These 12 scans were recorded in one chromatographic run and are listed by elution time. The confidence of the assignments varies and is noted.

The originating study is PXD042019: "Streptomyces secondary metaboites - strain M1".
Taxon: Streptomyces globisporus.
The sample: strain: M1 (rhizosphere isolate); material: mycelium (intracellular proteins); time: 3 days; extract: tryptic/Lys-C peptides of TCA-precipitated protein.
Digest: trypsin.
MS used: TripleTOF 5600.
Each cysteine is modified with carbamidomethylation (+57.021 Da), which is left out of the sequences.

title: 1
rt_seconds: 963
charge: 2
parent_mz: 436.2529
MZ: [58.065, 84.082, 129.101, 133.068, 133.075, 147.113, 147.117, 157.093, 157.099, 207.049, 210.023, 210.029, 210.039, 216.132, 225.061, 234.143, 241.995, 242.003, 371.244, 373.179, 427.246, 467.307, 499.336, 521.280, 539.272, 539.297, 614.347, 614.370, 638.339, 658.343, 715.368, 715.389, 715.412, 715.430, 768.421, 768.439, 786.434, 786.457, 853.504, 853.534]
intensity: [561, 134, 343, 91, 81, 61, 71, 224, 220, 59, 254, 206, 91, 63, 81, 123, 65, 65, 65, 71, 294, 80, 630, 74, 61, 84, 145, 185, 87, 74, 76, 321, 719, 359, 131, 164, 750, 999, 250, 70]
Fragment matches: 147.113 = y1 | 234.143 = y2 | 539.272 = b5 | 638.339 = b6 | 129.101 = y1-H2O | 216.132 = y2-H2O | 521.280 = b5-H2O | 427.246 = parent-H2O^2 | 84.082 = immonium K-NH3
First choice: [Gln->pyro-Glu]-QLDKAVSK (fairly confident)
Molecular formula: C38H66N10O13
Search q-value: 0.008
Taxon: Streptomyces globisporus

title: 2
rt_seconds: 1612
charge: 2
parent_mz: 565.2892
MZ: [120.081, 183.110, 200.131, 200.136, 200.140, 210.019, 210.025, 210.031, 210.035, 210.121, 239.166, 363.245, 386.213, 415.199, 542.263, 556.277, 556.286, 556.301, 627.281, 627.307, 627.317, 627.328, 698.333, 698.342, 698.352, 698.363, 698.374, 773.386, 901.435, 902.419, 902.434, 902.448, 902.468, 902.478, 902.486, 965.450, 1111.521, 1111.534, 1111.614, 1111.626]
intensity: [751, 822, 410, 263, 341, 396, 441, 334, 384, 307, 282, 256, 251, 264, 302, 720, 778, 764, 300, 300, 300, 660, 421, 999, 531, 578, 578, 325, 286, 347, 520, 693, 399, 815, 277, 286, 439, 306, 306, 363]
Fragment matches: 627.317 = y5 | 698.352 = y6 | 902.434 = y8 | 210.121 = b2-H2O | 415.199 = b4-NH3 | 542.263 = b6-H2O | 965.450 = b9-H2O | 200.140 = a2 | 556.286 = parent-H2O^2 | 120.081 = immonium F
First choice: QVGFAGPYYK (fairly confident)
Molecular formula: C55H76N12O14
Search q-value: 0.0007

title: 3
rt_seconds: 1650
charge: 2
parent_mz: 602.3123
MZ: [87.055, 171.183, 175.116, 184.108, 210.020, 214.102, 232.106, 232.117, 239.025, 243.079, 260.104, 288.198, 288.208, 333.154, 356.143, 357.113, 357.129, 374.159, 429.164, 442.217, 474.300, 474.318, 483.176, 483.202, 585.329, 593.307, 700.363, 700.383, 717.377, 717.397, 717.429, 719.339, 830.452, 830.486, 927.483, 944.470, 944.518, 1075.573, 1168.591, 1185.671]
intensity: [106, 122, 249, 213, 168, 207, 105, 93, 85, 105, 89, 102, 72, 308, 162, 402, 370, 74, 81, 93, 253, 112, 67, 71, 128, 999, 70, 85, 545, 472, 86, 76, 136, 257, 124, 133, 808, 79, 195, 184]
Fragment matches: 175.116 = y1 | 288.208 = y2 | 474.300 = y4 | 717.397 = y6 | 830.486 = y7 | 944.518 = y8 | 1075.573 = y9 | 260.104 = b2 | 374.159 = b3 | 585.329 = y5-H2O | 700.363 = y6-NH3 | 927.483 = y8-NH3 | 243.079 = b2-NH3 | 356.143 = b3-H2O | 357.129 = b3-NH3 | 232.117 = a2 | 593.307 = parent-H2O^2 | 87.055 = immonium N
First choice: QMNLNESVLR (confident)
Molecular formula: C49H86N16O17S
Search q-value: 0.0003
Taxon: Streptomyces globisporus

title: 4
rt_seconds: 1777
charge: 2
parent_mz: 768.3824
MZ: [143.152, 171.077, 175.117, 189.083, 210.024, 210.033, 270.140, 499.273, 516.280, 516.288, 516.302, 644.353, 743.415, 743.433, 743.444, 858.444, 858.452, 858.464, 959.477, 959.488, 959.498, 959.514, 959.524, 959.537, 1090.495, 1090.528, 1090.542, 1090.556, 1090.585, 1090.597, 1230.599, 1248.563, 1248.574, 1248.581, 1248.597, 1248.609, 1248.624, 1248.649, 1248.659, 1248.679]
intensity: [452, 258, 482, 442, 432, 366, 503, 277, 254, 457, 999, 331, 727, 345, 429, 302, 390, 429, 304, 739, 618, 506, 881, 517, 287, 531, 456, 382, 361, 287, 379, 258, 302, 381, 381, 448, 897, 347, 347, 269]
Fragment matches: 175.117 = y1 | 516.302 = y4 | 644.353 = y5 | 743.415 = y6 | 858.452 = y7 | 959.498 = y8 | 1090.542 = y9 | 1248.609 = y11 | 1248.563 = b12 | 499.273 = y4-NH3 | 1230.599 = y11-H2O | 171.077 = b2-H2O
First choice: STVGTMTDVQPMIR (confident)
Molecular formula: C63H110N18O22S2
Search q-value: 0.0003
Taxon: Streptomyces globisporus

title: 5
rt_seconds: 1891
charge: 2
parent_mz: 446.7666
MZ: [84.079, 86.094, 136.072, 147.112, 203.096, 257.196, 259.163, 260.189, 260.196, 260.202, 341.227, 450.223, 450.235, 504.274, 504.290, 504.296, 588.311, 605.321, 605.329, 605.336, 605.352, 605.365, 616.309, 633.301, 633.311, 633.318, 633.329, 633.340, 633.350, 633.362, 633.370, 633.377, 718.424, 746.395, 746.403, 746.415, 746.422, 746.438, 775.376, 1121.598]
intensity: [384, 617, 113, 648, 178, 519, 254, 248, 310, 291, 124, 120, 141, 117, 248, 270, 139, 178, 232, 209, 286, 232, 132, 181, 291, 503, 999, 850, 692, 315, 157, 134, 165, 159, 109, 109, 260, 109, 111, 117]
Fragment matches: 147.112 = y1 | 260.196 = y2 | 341.227 = b3 | 504.290 = b4 | 633.340 = b5 | 746.422 = b6 | 605.329 = y5-H2O | 616.309 = b5-NH3 | 605.336 = a5 | 718.424 = a6 | 84.079 = immonium K-NH3 | 86.094 = immonium L/I
First choice: RLAYEIK (fairly confident)
Molecular formula: C41H69N11O11
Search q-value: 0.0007
Taxon: Streptomyces globisporus

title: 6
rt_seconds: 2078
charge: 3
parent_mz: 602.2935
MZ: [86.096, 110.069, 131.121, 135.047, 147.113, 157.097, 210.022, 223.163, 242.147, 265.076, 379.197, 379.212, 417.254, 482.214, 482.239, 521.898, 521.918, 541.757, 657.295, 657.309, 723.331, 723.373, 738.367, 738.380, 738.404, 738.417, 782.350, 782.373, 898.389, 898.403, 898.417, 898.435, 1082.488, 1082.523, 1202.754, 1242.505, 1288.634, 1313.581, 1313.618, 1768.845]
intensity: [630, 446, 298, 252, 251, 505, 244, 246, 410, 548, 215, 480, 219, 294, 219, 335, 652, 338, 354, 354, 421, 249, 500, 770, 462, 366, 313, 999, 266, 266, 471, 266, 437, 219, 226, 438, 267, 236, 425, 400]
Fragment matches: 417.254 = y3 | 738.380 = y6 | 898.417 = y7 | 1082.488 = y9 | 541.757 = y9^2 | 1313.581 = y11 | 657.295 = y11^2 | 782.350 = y13^2 | 242.147 = b2 | 379.212 = b3 | 723.373 = b6 | 482.214 = internal HIAC | 86.096 = immonium L/I | 110.069 = immonium H
First choice: LQHIACPSCGTYNKR (confident)
Molecular formula: C75H121N25O23S2
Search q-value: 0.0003
Taxon: Streptomyces globisporus

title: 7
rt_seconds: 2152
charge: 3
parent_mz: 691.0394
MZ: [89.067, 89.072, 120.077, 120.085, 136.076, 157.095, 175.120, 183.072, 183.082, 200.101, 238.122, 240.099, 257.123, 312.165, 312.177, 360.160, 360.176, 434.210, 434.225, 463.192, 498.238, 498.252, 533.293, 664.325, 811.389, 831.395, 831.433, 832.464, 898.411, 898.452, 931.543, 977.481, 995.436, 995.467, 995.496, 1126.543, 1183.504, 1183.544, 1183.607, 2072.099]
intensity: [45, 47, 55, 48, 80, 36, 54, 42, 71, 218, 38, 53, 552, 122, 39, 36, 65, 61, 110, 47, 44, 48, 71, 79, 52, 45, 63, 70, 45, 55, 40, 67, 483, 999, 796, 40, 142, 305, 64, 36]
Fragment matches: 175.120 = y1 | 831.433 = y9 | 977.481 = y10-NH3 | 136.076 = immonium Y
First choice: VVVVHEAPVFYGSGAEIAAR (tentative)

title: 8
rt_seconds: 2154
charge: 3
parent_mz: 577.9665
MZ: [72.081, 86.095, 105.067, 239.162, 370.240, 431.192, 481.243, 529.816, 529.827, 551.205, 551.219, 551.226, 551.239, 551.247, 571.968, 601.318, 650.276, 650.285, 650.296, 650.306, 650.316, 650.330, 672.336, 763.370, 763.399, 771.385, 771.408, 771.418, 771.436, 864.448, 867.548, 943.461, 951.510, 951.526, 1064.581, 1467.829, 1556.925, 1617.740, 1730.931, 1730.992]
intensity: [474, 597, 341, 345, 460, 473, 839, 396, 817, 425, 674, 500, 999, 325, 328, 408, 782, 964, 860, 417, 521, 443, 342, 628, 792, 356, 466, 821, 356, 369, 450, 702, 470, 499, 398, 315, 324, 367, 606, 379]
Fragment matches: 551.226 = y4 | 650.296 = y5 | 763.370 = y6 | 481.243 = y8^2 | 601.318 = b5 | 771.418 = b7 | 943.461 = y8-H2O | 951.510 = b9-H2O | 1064.581 = b10-H2O | 571.968 = parent-H2O^3 | 72.081 = immonium V | 86.095 = immonium L/I
First choice: SQWKAAVPTLVSCER (fairly confident)
Molecular formula: C75H122N22O23S
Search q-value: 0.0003
Taxon: Streptomyces globisporus

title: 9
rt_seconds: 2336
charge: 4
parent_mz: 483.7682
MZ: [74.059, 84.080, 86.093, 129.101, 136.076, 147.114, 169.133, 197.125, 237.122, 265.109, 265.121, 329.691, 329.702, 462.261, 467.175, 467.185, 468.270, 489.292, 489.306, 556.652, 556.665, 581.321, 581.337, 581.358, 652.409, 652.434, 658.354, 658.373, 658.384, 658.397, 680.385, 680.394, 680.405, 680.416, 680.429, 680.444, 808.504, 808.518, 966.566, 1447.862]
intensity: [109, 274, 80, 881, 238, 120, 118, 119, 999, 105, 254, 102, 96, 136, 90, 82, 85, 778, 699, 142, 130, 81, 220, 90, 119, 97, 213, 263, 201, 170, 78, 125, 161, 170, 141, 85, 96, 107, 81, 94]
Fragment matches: 147.114 = y1 | 74.059 = y1^2 | 462.261 = y4 | 658.373 = y6 | 329.691 = y6^2 | 489.292 = y13^3 | 556.652 = y15^3 | 265.121 = b2 | 467.175 = b4 | 129.101 = y1-H2O | 1447.862 = y13-H2O | 237.122 = a2 | 581.337 = internal PRDVL | 680.405 = internal PRDVLV | 84.080 = immonium K-NH3 | 136.076 = immonium Y
First choice: TYSDPRDVLVKPVVSEK (fairly confident)
Molecular formula: C86H142N22O28
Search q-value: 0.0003
Taxon: Streptomyces globisporus

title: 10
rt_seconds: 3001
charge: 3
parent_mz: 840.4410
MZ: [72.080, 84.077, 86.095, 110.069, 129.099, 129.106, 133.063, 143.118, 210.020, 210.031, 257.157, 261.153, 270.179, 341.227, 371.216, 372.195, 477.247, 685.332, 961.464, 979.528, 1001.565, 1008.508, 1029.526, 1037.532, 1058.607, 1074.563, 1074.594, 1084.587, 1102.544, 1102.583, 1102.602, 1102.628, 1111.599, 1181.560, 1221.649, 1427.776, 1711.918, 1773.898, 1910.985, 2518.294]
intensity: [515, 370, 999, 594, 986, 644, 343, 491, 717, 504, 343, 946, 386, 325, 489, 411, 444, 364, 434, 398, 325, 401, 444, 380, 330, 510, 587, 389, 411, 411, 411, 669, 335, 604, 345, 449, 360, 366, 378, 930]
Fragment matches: 133.063 = y1 | 261.153 = y2 | 270.179 = b3 | 1102.583 = b10 | 1427.776 = b13 | 372.195 = y3-NH3 | 961.464 = y8-H2O | 1074.563 = y9-H2O | 1084.587 = b10-H2O | 143.118 = a2 | 1074.594 = a10 | 72.080 = immonium V | 86.095 = immonium L/I
First choice: GLVEIFGRETPVELSFDQIQKN (tentative)

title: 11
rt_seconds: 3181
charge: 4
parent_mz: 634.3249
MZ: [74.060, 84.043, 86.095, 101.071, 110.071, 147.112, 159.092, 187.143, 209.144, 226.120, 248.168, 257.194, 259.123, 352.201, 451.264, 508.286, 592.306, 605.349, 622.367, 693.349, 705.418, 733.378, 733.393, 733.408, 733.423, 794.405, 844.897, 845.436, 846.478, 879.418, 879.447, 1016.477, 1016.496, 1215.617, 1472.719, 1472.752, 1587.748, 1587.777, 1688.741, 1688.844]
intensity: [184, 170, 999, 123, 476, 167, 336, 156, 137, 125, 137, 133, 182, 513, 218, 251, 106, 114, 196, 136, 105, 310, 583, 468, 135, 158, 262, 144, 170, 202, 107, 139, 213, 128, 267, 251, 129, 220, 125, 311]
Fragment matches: 147.112 = y1 | 74.060 = y1^2 | 592.306 = y5 | 693.349 = y6 | 879.447 = y7 | 1016.496 = y8 | 1472.719 = y13 | 1587.748 = y14 | 844.897 = y15^2 | 352.201 = b3 | 451.264 = b4 | 508.286 = b5 | 605.349 = b6 | 733.393 = b7 | 846.478 = b8 | 187.143 = a2 | 84.043 = immonium Q-NH3 | 86.095 = immonium L/I | 101.071 = immonium Q | 110.071 = immonium H | 159.092 = immonium W
First choice: TLHVGPQITDGSLAQHWTGTWTK (confident)
Molecular formula: C114H172N32O34
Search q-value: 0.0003
Taxon: Streptomyces globisporus

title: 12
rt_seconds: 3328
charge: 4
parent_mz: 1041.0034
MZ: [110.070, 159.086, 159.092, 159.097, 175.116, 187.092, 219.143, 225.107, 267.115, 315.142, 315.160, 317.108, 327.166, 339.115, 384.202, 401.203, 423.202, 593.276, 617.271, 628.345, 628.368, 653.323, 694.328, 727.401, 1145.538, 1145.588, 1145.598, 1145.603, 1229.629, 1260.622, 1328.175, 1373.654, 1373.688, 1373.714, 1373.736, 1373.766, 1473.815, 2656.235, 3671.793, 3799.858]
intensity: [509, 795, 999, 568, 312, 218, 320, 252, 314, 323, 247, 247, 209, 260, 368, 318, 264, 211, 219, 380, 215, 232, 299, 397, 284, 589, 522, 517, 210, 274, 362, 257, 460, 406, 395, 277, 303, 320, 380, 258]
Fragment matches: 175.116 = y1 | 628.345 = y6 | 727.401 = y7 | 1145.598 = y11 | 1260.622 = y12 | 1373.714 = y13 | 1145.538 = b31^3 | 3671.793 = y34-NH3 | 3799.858 = y35-NH3 | 423.202 = internal GVHE | 110.070 = immonium H | 159.092 = immonium W
First choice: GTWQQLAEAGVHEVPTGDFSYYDHVLDTSVMVGAVPER (tentative)